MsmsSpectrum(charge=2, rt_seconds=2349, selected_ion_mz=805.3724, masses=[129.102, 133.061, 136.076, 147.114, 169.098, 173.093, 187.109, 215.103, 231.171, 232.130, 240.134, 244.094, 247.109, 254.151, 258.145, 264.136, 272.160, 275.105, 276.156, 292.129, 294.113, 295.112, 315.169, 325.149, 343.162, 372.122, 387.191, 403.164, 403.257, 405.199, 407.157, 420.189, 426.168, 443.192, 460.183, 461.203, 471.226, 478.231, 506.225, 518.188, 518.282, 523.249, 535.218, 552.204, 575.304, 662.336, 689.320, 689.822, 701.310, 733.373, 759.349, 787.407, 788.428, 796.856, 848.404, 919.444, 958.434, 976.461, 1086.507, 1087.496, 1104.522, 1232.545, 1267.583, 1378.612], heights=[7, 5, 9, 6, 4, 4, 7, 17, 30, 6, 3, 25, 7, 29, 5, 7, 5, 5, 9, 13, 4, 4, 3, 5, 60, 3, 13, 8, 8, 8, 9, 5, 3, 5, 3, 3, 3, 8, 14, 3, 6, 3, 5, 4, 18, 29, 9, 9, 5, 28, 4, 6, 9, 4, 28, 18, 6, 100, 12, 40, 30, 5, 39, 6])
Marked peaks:
129.10  y1-18
136.08  Y immonium
147.11  y1
187.11  a2
215.10  b2
244.09  DQ internal
258.15  y2-18
264.14  QY-28 internal
276.16  y2
292.13  QY internal
315.17  a3
325.15  b3-18
343.16  b3
387.19  y3-18
405.20  y3
407.16  DQY internal
420.19  QYQ internal
478.23  a4
506.23  b4
518.28  y4
535.22  DQYQ internal
575.30  y5
662.34  y6
689.32  y13-18^2
689.82  y13-18^2 13C
733.37  y7
796.86  prec-17^2
848.40  y8
919.44  y9
976.46  y10
1086.51  y11-18
1087.50  y11-17
1104.52  y11
1267.58  y12
1378.61  y13-17
Plausible peptides:
  VDQYQGADASGLEEK [99%]
Mods: none
Molecular formula: C67H104N18O28
Calculated monoisotopic mass: 1608.7267 Da
Precursor error: +2.2 ppm
Bond coverage: 13 of 14
From protein: Thioredoxin-like 1 (txnl1, F6NTA0)
Position in protein: 88-102

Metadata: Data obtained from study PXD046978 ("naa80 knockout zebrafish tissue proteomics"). The origin of the sample is Danio rerio. The sample: material: gut; genotype: wild type. Proteins were subjected to digestion with trypsin. The peptide ions were fragmented by HCD; the mass spectrometer was Orbitrap Exploris 480.